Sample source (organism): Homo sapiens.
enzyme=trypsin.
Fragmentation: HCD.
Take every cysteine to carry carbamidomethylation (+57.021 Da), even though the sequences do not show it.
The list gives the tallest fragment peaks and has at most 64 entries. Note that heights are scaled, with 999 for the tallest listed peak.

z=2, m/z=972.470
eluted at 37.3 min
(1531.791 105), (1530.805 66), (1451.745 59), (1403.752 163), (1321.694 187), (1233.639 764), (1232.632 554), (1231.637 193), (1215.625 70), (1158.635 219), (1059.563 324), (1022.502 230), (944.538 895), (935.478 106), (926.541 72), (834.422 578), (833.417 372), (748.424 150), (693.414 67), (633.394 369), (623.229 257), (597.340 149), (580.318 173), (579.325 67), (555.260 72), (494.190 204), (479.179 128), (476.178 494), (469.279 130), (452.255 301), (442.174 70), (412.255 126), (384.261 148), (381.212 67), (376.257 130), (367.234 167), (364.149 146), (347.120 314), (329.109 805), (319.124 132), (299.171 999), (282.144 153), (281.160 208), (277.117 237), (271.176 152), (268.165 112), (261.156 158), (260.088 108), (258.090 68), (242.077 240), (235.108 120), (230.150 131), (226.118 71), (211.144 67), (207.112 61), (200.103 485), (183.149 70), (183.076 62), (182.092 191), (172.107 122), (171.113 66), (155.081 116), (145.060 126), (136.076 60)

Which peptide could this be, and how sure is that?
(+43.01)-TDSFEYVDPVDGTVTKK 0.99

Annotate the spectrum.
136.076 imm(Y), 145.060 b1, 207.112 internal SF-CO, 230.150 internal TK, 235.108 internal SF, 242.077 b2-H2O, 260.088 b2, 277.117 internal FE, 319.124 a3, 329.109 b3-H2O, 347.120 b3, 364.149 internal SFE, 376.257 y3, 476.178 b4-H2O, 479.179 internal DSFE, 494.190 b4, 623.229 b5, 633.394 y6, 748.424 y7, 834.422 y15-NH3^2+, 926.541 y9-H2O, 944.538 y9, 1059.563 y10, 1158.635 y11, 1321.694 y12

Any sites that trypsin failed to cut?
Count: 1. Location: after K16.

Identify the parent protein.
Phosphoglucomutase-like protein 5 (PGM5, Q15124), residues 476 to 492.

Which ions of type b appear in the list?
b1, b2, b3, b4 and b5.

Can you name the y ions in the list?
y3, y6, y7, y9, y10, y11 and y12.